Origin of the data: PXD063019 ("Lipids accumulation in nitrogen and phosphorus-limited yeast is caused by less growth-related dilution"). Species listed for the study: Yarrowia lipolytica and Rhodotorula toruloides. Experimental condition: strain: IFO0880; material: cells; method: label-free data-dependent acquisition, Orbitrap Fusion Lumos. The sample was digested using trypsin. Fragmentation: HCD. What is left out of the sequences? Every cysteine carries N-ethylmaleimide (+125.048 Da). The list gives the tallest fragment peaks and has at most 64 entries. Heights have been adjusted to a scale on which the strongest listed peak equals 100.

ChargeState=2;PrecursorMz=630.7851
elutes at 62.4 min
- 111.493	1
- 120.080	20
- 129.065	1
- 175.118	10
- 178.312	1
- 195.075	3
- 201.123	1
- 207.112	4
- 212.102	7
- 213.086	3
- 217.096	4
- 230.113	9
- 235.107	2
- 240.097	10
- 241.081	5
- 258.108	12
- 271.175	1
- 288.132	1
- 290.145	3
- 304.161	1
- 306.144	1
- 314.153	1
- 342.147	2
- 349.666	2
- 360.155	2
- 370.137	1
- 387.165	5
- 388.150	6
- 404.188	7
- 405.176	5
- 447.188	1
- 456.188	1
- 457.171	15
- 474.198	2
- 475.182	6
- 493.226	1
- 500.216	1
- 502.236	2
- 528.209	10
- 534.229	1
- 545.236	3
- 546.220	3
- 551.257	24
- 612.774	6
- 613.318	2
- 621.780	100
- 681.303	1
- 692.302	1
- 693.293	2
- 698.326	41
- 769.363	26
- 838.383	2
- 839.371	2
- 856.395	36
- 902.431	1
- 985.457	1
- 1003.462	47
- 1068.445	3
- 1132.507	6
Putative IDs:
1. QEFSAFFNDR: very high, 99%
PTMs: none | Explained intensity: 87% | Cleavages seen: 9 of 9 | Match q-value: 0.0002 | Precursor neutral mass: 1259.556 Da | Residues whose order the peaks leave open: none
Peaks accounted for: y1 = 175.118, y2 = 290.145, y3 = 404.188, y4 = 551.257, y5 = 698.326, y5++ = 349.666, y6 = 769.363, y7 = 856.395, y8 = 1003.462, y8++ = 502.236, y9 = 1132.507, b2 = 258.108, b3 = 405.176, y4-NH3 = 534.229, y5-NH3 = 681.303, y7-H2O = 838.383, y8-H2O = 985.457, y8-H2O++ = 493.226, b2-H2O = 240.097, b2-NH3 = 241.081, b3-H2O = 387.165, b3-NH3 = 388.150, b4-H2O = 474.198, b4-NH3 = 475.182, b5-H2O = 545.236, b5-NH3 = 546.220, b6-H2O = 692.302, b6-NH3 = 693.293, b7-H2O = 839.371, b9-H2O = 1068.445, a2 = 230.113, precursor-H2O++ = 621.780, internal FS-CO = 207.112, internal FS-H2O = 217.096, internal FS = 235.107, internal FSA-H2O = 288.132, internal FSA = 306.144, imm F = 120.080